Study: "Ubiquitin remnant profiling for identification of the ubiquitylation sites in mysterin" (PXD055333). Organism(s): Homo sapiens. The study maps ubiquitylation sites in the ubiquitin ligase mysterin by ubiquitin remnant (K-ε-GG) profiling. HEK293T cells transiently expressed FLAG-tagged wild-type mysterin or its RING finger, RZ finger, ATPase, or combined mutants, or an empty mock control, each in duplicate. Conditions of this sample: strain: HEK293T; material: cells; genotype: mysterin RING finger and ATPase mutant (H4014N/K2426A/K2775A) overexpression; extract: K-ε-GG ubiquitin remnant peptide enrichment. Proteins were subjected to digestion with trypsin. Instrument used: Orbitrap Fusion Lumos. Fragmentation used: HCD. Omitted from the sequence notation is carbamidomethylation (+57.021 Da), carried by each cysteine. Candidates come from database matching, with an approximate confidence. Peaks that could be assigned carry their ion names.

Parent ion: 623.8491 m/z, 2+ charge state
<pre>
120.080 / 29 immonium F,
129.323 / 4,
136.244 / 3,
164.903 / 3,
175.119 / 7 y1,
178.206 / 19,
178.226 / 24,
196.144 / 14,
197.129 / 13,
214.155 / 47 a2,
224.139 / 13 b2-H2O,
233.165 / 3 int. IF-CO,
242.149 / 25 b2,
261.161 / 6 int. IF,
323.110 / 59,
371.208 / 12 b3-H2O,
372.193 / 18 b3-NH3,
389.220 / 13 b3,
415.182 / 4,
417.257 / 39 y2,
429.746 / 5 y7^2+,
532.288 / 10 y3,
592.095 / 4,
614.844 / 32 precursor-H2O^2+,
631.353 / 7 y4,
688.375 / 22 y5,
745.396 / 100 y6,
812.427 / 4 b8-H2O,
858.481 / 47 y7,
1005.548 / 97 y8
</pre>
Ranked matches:
1. QIFLGGVDK[+114.0429]R - very high
Error: +0.5 ppm
Cleavages seen: 8 of 9
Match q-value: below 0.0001
Protein's organism: Homo sapiens